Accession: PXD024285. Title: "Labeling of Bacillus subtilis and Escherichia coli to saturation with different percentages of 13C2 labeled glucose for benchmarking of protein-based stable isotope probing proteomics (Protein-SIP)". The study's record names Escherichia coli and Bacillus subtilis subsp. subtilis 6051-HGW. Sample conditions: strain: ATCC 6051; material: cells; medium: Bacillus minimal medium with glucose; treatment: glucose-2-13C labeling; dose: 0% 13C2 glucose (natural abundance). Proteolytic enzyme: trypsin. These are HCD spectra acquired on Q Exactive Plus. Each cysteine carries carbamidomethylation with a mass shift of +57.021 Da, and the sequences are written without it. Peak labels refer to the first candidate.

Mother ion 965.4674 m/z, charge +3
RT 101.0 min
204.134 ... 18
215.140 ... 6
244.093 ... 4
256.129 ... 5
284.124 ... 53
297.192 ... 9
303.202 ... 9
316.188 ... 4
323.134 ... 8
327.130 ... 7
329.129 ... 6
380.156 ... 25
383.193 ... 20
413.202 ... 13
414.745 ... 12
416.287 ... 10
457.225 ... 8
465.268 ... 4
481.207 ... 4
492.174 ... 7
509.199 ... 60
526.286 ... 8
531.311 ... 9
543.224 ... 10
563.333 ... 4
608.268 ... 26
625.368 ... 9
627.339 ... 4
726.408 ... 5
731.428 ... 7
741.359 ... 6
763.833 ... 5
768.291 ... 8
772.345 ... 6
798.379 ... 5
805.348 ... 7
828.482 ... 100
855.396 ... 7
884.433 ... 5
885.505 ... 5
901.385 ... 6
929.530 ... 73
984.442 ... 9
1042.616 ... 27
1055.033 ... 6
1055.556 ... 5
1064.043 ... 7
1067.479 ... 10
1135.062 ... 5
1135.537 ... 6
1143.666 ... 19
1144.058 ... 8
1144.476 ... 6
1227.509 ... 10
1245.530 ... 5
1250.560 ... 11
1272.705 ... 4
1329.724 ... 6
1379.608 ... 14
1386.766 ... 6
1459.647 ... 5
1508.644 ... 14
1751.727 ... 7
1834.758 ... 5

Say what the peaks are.
204.134 [y2+]; 215.140 [int TL]; 244.093 [int EGG]; 284.124 [int PGE]; 297.192 [int PAK]; 303.202 [y3+]; 316.188 [int TLT]; 323.134 [b3+]; 329.129 [int CPA]; 380.156 [b4+]; 383.193 [int PGEV]; 413.202 [int PSLD]; 414.745 [y8++]; 416.287 [y4+]; 457.225 [int CPAK]; 465.268 [y9++]; 481.207 [a5+]; 492.174 [b5-NH3+]; 509.199 [b5+]; 526.286 [int PSLDL]; 531.311 [y5+]; 543.224 [int PGEVC]; 563.333 [y11-H2O++]; 608.268 [b6+]; 731.428 [y7+]; 741.359 [int PAKWEE]; 768.291 [b7+]; 828.482 [y8+]; 929.530 [y9+]; 1042.616 [y10+]; 1064.043 [y20++]; 1135.062 [y21-H2O++]; 1143.666 [y11+]; 1144.058 [y21++]; 1250.560 [b11+]; 1272.705 [y12+]; 1329.724 [y13+]; 1379.608 [b12+]; 1508.644 [b13+]; 1751.727 [b16+]; 1834.758 [b17-H2O+]

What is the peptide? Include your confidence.
- [Gln->pyro-Glu]-QNPGEVCPAKWEEGGETLTPSLDLVGK - firm, 99%

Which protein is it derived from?
Alkyl hydroperoxide reductase C (ahpC, P80239, Bacillus subtilis), residues 160 to 186.

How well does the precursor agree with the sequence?
Using the theoretical m/z of 965.4674, one obtains an error of 0.0 ppm.